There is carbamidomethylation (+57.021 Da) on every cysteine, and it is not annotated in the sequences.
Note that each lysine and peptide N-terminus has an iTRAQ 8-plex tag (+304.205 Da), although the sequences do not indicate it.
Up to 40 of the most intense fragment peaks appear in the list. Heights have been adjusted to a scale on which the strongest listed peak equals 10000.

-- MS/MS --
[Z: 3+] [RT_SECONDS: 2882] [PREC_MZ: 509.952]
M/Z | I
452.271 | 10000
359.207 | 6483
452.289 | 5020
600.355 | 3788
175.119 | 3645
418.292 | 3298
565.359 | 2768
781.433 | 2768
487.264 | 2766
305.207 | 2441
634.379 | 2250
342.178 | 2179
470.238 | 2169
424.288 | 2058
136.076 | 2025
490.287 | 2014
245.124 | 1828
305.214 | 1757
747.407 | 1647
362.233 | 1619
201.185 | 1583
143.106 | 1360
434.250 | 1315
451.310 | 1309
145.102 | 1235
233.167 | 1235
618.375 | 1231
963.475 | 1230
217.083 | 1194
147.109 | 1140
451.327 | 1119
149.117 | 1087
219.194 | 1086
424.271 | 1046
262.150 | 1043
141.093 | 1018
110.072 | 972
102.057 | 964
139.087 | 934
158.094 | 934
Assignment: FISEFLQPSR, probability 0.99
Modified residues: only the fixed ones; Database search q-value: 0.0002; Protein: 2'-5' oligoadenylate synthase (OAS3, A0ABI7XW00); Residues: 758-767; Precursor neutral mass: 1526.834 Da
Peak identities: y1-17 = 158.094; y1 = 175.119; SE internal = 217.083; y2-17 = 245.124; y2 = 262.150; intact tag = 305.214; y3-17 = 342.178; y3 = 359.207; a1 = 424.288; b1 = 452.289; y4-17 = 470.238; y4 = 487.264; b2 = 565.359; y5 = 600.355; b3-18 = 634.379; y6 = 747.407; b4 = 781.433; y8 = 963.475

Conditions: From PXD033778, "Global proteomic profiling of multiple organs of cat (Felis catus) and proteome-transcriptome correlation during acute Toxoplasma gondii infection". The sample was sourced from Felis catus. Conditions of this sample: time: 7 days post-infection. The proteins had been digested by trypsin. The instrument in this experiment was TripleTOF 5600.